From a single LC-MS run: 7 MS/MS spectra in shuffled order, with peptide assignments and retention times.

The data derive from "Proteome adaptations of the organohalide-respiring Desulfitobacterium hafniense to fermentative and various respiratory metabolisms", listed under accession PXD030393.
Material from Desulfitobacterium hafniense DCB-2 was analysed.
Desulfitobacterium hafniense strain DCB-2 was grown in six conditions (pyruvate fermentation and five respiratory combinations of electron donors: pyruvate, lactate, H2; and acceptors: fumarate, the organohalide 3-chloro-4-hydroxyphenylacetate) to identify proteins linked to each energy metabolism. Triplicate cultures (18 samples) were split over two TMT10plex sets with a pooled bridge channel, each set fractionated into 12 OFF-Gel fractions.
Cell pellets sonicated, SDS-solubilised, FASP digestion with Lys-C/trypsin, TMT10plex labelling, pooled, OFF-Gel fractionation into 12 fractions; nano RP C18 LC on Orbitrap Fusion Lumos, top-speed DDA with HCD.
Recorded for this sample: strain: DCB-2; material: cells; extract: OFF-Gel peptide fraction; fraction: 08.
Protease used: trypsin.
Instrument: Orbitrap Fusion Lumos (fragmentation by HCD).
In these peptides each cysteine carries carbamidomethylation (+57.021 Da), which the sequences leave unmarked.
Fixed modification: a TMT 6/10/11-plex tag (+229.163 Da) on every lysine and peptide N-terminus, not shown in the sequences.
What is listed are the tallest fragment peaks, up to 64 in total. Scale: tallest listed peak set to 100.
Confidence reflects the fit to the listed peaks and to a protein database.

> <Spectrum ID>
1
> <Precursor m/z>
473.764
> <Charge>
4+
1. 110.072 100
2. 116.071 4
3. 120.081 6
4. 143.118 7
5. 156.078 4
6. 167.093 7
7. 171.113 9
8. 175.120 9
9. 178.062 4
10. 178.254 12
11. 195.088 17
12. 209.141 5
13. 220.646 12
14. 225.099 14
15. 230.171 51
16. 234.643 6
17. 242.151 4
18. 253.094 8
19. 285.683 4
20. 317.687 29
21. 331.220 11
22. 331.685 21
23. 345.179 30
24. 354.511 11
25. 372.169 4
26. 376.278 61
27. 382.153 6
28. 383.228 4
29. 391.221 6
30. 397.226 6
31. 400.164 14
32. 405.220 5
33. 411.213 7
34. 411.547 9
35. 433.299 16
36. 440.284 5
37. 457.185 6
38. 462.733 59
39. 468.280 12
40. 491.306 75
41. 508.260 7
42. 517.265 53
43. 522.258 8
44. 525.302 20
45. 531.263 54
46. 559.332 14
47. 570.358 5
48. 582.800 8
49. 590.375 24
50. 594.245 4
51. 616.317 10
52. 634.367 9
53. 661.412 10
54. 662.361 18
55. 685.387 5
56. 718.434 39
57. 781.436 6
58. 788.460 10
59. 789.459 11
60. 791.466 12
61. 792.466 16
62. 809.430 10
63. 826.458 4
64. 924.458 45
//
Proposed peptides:
- THGHFDHIGAVDK, high, 99%
Peak assignments:
y1 376.278
y2 491.306
y3 590.375
y4 661.412
y5 718.434
b1 331.220
b2 468.280
b2++ 234.643
b3 525.302
b4 662.361
b4++ 331.685
b5 809.430
b5++ 405.220
b6 924.458
b6++ 462.733
b7++ 531.263
b7+++ 354.511
b9++ 616.317
b9+++ 411.213
b7-H2O++ 522.258
a2 440.284
a4 634.367
a5 781.436
internal-IG-CO 143.118
internal-HG-CO 167.093
internal-IG 171.113
internal-HG 195.088
internal-DH-CO 225.099
internal-IGA 242.151
internal-DH 253.094
internal-HFD 400.164
internal-GHFD 457.185
immonium H 110.072
immonium F 120.081
tag ion 230.171
b9+++ 13C 411.547
RT: 57.7 min

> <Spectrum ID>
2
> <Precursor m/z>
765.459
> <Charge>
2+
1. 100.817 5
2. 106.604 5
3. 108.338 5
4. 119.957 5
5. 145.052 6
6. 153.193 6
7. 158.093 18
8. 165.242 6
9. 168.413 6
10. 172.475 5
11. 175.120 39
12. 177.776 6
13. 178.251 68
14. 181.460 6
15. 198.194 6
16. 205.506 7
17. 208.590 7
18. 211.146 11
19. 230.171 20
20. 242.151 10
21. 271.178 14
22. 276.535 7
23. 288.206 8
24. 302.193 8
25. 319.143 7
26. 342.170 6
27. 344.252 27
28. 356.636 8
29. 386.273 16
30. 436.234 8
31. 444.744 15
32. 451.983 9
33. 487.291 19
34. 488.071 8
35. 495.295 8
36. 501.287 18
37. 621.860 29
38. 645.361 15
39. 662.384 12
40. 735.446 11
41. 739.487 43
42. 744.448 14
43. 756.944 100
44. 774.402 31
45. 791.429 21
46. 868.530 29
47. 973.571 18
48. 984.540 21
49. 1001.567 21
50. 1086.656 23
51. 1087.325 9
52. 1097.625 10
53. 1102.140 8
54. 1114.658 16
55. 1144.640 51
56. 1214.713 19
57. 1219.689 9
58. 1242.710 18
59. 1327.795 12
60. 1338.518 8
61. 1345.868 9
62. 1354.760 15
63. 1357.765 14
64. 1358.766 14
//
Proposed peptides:
- RFEEPILQIR, high, 99%
Peak assignments:
y1 175.120
y2 288.206
y6 739.487
y7 868.530
y9 1144.640
b1 386.273
b3 662.384
b4 791.429
b5++ 444.744
b6 1001.567
b6++ 501.287
b7 1114.658
b8 1242.710
b8++ 621.860
y1-NH3 158.093
y2-NH3 271.178
b3-NH3 645.361
b4-NH3 774.402
b5-NH3++ 436.234
b6-NH3 984.540
b7-NH3 1097.625
a6 973.571
a7 1086.656
a8 1214.713
parent-NH3++ 756.944
internal-PI 211.146
internal-LQ 242.151
tag ion 230.171
RT: 84.8 min

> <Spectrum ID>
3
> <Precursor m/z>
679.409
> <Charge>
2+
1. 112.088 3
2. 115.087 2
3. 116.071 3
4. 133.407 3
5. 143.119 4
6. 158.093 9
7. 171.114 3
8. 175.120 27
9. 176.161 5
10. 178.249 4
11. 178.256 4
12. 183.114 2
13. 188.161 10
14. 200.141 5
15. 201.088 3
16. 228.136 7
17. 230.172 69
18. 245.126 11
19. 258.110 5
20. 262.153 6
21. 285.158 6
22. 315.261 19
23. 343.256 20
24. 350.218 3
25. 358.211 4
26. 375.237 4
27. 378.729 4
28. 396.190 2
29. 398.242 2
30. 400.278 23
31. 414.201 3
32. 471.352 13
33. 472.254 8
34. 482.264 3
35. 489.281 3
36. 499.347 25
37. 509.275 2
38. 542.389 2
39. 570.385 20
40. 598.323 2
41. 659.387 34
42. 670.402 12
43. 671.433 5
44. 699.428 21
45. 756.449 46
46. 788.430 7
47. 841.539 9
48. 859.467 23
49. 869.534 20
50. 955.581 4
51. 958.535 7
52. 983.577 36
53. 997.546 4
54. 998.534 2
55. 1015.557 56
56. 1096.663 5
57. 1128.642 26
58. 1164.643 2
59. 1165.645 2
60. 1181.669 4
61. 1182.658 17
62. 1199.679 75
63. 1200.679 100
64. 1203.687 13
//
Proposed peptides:
- LGVAEGLNLSR, high, 99%
Peak assignments:
y1 175.120
y2 262.153
y3 375.237
y4 489.281
y6 659.387
y7 788.430
y8 859.467
y9 958.535
y10 1015.557
b1 343.256
b2 400.278
b3 499.347
b4 570.385
b5 699.428
b6 756.449
b7 869.534
b8 983.577
b9 1096.663
y1-NH3 158.093
y2-NH3 245.126
y3-NH3 358.211
y4-NH3 472.254
y10-H2O 997.546
y10-NH3 998.534
a1 315.261
a3 471.352
a4 542.389
a5 671.433
a7 841.539
a8 955.581
parent-H2O++ 670.402
internal-VA-CO 143.119
internal-VA 171.114
internal-LN-CO 200.141
internal-AE 201.088
internal-LN 228.136
internal-AEG 258.110
internal-GLN 285.158
internal-GLNL 398.242
internal-EGLN 414.201
immonium R-NH3 112.088
tag ion 230.172
RT: 88.8 min

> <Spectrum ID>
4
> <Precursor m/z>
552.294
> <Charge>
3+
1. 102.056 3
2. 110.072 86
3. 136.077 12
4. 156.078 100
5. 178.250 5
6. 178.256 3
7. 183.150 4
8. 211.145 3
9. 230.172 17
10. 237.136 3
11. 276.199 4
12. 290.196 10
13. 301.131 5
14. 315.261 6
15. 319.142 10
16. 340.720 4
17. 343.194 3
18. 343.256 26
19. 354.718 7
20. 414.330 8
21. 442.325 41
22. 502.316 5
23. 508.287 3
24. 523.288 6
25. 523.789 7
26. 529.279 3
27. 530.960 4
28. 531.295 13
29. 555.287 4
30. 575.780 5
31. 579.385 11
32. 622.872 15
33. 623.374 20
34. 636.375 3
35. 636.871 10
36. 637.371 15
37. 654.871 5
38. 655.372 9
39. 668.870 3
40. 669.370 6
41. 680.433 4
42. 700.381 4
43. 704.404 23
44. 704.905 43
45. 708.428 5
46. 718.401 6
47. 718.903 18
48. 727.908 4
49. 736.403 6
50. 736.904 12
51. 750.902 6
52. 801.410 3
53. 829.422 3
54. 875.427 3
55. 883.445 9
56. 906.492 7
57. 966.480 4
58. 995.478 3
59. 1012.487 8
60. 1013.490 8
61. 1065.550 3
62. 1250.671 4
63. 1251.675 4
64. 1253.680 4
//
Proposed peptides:
- LVHEM[Oxidation]DRPLYH, high, 99%
Peak assignments:
y1 156.078
y2 319.142
y4 529.279
y5++ 343.194
b1 343.256
b2 442.325
b3 579.385
b3++ 290.196
b4 708.428
b4++ 354.718
b9++ 668.870
y2-H2O 301.131
y7-CH4SO 883.445
y8-CH4SO 1012.487
b6-CH4SO 906.492
b7-NH3++ 555.287
a1 315.261
a2 414.330
a4 680.433
parent-CH4SO+++ 530.960
internal-PL-CO 183.150
internal-PL 211.145
internal-VH 237.136
immonium E 102.056
immonium H 110.072
immonium Y 136.077
tag ion 230.172
y8-CH4SO 13C 1013.490
RT: 59.3 min

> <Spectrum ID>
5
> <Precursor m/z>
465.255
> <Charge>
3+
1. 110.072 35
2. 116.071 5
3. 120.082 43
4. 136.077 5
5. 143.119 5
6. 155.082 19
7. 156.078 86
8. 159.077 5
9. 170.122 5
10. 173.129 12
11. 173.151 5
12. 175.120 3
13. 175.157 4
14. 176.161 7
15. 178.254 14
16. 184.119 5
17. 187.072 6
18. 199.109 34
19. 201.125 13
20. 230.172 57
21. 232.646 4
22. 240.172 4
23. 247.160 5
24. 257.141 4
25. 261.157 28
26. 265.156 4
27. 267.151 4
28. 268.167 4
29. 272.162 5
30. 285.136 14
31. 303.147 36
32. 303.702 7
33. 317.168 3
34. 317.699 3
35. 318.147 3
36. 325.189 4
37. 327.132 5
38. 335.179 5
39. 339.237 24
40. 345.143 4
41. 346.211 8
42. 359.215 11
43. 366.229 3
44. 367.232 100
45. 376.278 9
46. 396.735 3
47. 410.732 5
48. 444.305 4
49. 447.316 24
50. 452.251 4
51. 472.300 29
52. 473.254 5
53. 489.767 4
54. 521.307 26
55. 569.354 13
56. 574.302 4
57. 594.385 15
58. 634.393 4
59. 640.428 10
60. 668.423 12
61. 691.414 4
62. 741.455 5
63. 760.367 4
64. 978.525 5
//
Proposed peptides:
- HPGLGETGIFH, high, 99%
Peak assignments:
y1 156.078
y2 303.147
y4 473.254
y5 574.302
y7 760.367
b1 367.232
b1++ 184.119
b2++ 232.646
b3 521.307
b3++ 261.157
b4 634.393
b4++ 317.699
b5 691.414
b5++ 346.211
b6++ 410.732
b8 978.525
b8++ 489.767
y2-H2O 285.136
b7-H2O++ 452.251
a1 339.237
internal-PG 155.082
internal-TG 159.077
internal-GE 187.072
internal-PGL 268.167
internal-TGI 272.162
internal-PGLG 325.189
internal-GETG 345.143
immonium H 110.072
immonium F 120.082
tag ion 230.172
RT: 73.4 min

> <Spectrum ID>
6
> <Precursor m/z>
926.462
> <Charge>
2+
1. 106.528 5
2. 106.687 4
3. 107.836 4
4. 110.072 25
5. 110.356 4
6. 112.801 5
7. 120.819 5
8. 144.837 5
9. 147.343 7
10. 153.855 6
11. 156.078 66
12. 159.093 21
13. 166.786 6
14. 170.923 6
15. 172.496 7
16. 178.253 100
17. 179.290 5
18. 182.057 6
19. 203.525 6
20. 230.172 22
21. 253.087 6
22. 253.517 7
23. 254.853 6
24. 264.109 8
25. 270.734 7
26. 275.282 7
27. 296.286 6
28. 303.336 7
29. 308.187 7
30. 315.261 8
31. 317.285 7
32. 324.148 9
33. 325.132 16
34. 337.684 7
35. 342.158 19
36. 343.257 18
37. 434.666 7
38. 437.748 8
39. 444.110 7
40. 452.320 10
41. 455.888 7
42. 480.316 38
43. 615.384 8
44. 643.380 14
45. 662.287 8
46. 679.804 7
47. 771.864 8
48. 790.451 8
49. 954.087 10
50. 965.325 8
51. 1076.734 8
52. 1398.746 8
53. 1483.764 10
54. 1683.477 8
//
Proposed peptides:
- IHYFTNYGEGVWH, high, 99%
Peak assignments:
y1 156.078
y2 342.158
b1 343.257
b2 480.316
b3 643.380
b4 790.451
y2-H2O 324.148
a1 315.261
a2 452.320
a3 615.384
immonium H 110.072
immonium W 159.093
tag ion 230.172
RT: 89.8 min

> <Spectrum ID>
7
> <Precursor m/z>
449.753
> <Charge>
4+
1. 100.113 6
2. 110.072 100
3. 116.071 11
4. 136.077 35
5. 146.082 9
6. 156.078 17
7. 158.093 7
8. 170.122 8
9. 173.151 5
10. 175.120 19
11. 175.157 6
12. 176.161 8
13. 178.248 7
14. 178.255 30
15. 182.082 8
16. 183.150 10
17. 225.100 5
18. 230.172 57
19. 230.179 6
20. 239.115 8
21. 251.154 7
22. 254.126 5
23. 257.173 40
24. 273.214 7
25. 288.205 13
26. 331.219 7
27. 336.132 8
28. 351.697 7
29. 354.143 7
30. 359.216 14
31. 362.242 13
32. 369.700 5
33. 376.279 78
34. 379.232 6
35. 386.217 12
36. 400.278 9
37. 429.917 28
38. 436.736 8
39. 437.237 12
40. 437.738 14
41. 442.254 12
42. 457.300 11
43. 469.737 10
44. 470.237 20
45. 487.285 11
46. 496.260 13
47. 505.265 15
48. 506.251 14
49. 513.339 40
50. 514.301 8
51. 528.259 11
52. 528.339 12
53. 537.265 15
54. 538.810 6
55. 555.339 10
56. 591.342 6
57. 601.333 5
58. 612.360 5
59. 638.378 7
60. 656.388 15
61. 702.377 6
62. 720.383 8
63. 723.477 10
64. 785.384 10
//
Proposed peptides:
- EM[Oxidation]LTHTDPLHK, high, 99%
Peak assignments:
y1 376.279
y2 513.339
y2++ 257.173
y4 723.477
y4++ 362.242
y7++ 538.810
b1 359.216
b2 506.251
b4 720.383
b7++ 537.265
b2-CH4SO 442.254
b3-CH4SO 555.339
b4-CH4SO 656.388
b4-H2O 702.377
b7-H2O++ 528.259
a1 331.219
a3 591.342
internal-HTD-H2O 336.132
internal-HTD 354.143
immonium H 110.072
tag ion 230.172
RT: 64.2 min